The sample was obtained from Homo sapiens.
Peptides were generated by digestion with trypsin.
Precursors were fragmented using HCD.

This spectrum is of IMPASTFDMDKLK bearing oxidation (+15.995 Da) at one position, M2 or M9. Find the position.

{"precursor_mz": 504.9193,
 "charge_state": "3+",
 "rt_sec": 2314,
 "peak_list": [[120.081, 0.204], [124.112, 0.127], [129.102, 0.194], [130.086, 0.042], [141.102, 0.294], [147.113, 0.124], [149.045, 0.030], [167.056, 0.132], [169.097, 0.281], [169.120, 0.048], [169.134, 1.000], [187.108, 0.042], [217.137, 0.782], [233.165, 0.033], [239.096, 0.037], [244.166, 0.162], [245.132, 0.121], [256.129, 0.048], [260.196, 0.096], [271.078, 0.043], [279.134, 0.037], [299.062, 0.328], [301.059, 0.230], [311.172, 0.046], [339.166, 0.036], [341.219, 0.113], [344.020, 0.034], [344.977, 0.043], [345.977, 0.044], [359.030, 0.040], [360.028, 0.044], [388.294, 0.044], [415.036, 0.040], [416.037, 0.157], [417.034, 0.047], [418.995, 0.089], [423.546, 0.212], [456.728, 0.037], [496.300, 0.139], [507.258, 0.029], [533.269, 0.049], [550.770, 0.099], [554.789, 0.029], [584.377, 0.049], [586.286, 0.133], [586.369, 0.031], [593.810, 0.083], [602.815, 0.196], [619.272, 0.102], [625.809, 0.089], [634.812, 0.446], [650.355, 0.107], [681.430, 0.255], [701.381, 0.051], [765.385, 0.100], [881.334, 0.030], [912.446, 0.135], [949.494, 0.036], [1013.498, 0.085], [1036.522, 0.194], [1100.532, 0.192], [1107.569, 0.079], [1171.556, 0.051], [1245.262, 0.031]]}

The modification is assigned to M9: IMPASTFDM[+15.9949]DKLK. Compatible with y11^2+ at 634.812, y7 at 912.446 and y9 at 1100.532: M9. Not compatible: M2.

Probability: 0.99
Peaks accounted for: 217.14: a2 | 634.81: y11^2+ | 423.55: y11^3+ | 120.08: immonium F | 602.82: y11-CH4SO^2+ | 129.10: y1-H2O | 1100.53: y9 | 912.45: y7 | 586.29: y10^2+ | 147.11: y1 | 245.13: b2 | 650.36: y5 | 619.27: PASTFD internal | 765.39: y6 | 550.77: y9^2+ | 260.20: y2 | 625.81: y11-H2O^2+ | 1013.50: y8 | 1107.57: y10-CH4SO | 1171.56: y10 | 701.38: y6-CH4SO | 256.13: PAS internal | 388.29: y3 | 130.09: y1-NH3 | 456.73: y7^2+ | 949.49: y8-CH4SO | 507.26: y8^2+